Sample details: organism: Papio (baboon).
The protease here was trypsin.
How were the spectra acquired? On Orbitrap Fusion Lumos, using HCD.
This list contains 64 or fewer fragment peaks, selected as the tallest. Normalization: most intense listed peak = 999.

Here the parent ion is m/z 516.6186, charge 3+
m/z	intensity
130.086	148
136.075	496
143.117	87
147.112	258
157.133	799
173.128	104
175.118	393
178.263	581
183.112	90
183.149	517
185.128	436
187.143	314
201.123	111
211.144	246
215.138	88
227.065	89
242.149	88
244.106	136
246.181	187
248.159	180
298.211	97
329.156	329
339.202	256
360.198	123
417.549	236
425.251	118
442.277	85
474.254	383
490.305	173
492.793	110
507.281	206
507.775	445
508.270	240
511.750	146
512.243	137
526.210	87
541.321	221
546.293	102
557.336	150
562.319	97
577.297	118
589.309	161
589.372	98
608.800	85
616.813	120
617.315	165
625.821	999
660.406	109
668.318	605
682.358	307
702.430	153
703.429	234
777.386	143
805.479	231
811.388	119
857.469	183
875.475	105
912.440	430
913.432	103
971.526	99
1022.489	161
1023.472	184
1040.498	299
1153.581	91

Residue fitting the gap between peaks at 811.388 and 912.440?
The separation is 101.052, consistent with threonine (T) at residue mass 101.048.

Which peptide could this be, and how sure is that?
ALIPLQTEAHPETK
ID confidence: 99%

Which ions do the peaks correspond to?
147.112 y1, 248.159 y2, 474.254 y4, 811.388 y7, 912.440 y8, 1040.498 y9, 1153.581 y10, 577.297 y10++, 625.821 y11++, 417.549 y11+++, 185.128 b2, 298.211 b3, 130.086 y1-NH3, 1022.489 y9-H2O, 1023.472 y9-NH3, 511.750 y9-H2O++, 512.243 y9-NH3++, 616.813 y11-H2O++, 157.133 a2, 339.202 PLQ internal, 617.315 y11-H2O++ M+1
Probable second peptide in the scan: RGDFIPGLR, charge 2, m/z 515.79; its peaks: 175.118 y1, 329.156 b3, 442.277 y4, 589.309 b5, 702.430 y6